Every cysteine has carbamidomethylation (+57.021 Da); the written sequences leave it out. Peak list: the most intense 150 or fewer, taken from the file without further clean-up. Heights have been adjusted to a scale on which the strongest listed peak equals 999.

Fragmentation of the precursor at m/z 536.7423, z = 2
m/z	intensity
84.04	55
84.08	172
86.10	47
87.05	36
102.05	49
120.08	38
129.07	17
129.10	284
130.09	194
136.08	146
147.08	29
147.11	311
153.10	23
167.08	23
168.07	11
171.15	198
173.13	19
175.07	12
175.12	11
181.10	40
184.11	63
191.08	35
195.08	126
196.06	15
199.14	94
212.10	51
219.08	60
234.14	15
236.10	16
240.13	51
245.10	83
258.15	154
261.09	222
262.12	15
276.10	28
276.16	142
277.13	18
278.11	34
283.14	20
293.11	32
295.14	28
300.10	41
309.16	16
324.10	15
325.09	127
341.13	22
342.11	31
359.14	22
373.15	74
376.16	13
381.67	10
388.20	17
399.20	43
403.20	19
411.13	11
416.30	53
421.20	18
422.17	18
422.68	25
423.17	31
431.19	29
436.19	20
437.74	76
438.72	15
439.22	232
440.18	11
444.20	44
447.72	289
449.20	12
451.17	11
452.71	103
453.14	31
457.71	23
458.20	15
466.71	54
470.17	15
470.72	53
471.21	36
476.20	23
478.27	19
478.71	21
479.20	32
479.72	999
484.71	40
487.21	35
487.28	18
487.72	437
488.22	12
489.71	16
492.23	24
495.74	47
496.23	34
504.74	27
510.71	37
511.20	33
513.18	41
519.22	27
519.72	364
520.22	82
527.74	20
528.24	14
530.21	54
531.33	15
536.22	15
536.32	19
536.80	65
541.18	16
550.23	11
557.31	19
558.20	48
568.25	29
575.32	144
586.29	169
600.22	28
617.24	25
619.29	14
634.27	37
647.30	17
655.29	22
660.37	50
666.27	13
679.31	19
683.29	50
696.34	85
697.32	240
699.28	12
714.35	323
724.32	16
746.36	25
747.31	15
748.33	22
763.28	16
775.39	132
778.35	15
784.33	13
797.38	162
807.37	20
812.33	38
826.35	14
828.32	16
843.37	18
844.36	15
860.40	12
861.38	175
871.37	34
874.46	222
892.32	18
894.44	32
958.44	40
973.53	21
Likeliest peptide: NPM(+15.99)QFYEK, 99%
Mods: oxidation on M3 | Chemical formula: C48H69N11O15S | Backbone bonds with an ion: 7 of 7 | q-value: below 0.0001 | Protein match: ATP-dependent zinc metalloprotease FTSH 12 (KIW84_044279, A0A9D4XHG0) | Position in protein: 496-503 | Species: Pisum sativum | Precursor neutral mass: 1071.470 Da | Residues the ladder does not order: none
Explained peaks: 147.11 y1 | 276.16 y2 | 439.22 y3 | 586.29 y4 | 714.35 y5 | 861.38 y6 | 431.19 y6++ | 958.44 y7 | 479.72 y7++ | 212.10 b2 | 359.14 b3 | 634.27 b5 | 129.10 y1-H2O | 130.09 y1-NH3 | 258.15 y2-H2O | 696.34 y5-H2O | 697.32 y5-NH3 | 797.38 y6-CH4SO | 843.37 y6-H2O | 844.36 y6-NH3 | 399.20 y6-CH4SO++ | 422.68 y6-NH3++ | 894.44 y7-CH4SO | 447.72 y7-CH4SO++ | 470.72 y7-H2O++ | 471.21 y7-NH3++ | 195.08 b2-NH3 | 295.14 b3-CH4SO | 341.13 b3-H2O | 342.11 b3-NH3 | 470.17 b4-NH3 | 617.24 b5-NH3 | 87.05 a1 | 184.11 a2 | 504.74 precursor-CH4SO++ | 527.74 precursor-H2O++ | 245.10 int. PM(+15.99) | 276.10 int. M(+15.99)Q | 293.11 int. YE | 373.15 int. PM(+15.99)Q | 422.17 int. FYE-H2O | 423.17 int. M(+15.99)QF | 440.18 int. FYE | 520.22 int. PM(+15.99)QF | 683.29 int. PM(+15.99)QFY | 812.33 int. PM(+15.99)QFYE | 84.04 immonium E-H2O | 84.08 immonium K-NH3 | 102.05 immonium E | 120.08 immonium F | 136.08 immonium Y | 528.24 precursor-H2O++ 13C
Probably co-isolated: VVVDEDLRK/2 at m/z 536.80, with 199.14 b2 | 416.30 y3 | 531.33 y4 | 660.37 y5 | 775.39 y6 | 874.46 y7 | 973.53 y8

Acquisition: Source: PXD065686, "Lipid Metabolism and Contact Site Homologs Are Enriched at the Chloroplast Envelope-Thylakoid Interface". organism=Lathyrus oleraceus. Experimental condition: material: chloroplast membrane fraction; extract: sucrose gradient membrane fraction, in-gel tryptic digest. Protein cleavage by trypsin. The instrument used was Orbitrap Eclipse.